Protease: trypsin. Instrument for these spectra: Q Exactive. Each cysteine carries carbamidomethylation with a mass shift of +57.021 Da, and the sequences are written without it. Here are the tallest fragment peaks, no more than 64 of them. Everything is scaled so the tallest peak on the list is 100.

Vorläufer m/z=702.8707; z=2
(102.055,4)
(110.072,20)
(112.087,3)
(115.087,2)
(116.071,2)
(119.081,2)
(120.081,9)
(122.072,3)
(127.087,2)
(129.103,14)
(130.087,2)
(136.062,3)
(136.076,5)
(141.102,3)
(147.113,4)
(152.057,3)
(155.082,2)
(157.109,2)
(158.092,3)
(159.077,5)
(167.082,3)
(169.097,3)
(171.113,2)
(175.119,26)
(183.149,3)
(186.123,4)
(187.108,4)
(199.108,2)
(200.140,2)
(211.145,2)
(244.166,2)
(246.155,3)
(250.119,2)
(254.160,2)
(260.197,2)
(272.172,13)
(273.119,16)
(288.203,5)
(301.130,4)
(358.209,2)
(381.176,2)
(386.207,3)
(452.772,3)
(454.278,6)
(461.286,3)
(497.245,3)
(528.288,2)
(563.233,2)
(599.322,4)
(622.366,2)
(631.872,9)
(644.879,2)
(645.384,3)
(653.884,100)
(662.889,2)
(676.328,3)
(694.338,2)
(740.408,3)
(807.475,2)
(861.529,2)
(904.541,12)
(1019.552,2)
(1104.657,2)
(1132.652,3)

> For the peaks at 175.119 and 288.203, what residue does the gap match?
The gap comes to 113.084. The residue that fits is leucine or isoleucine (L/I), residue mass 113.084.

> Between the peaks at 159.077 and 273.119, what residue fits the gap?
With a residue mass of 114.043, asparagine (N) matches the gap of 114.042.

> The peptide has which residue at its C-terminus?
Arginine, symbol R.

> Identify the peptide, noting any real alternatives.
TGNLPTRLPS[Phospho]LR [95%]

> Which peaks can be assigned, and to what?
imm R-NH3	112.087
y1-H2O	157.109
y1-NH3	158.092
b2	159.077
int PT-CO	171.113
y1	175.119
int LP-CO	183.149
int PT	199.108
int LP	211.145
b3	273.119
y2	288.203
a4	358.209
b4	386.207
y4-H3PO4	454.278
y8-H3PO4++	461.286
p-H3PO4++	653.884
b7	740.408
y8	1019.552
b11-H3PO4	1132.652

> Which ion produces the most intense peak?
The ion p-H3PO4++ accounts for m/z 653.884: the whole peptide after loss of phosphoric acid.

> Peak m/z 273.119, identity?
Identity of m/z 273.119: b3 - the first 3 residues (TGN), charge 1+.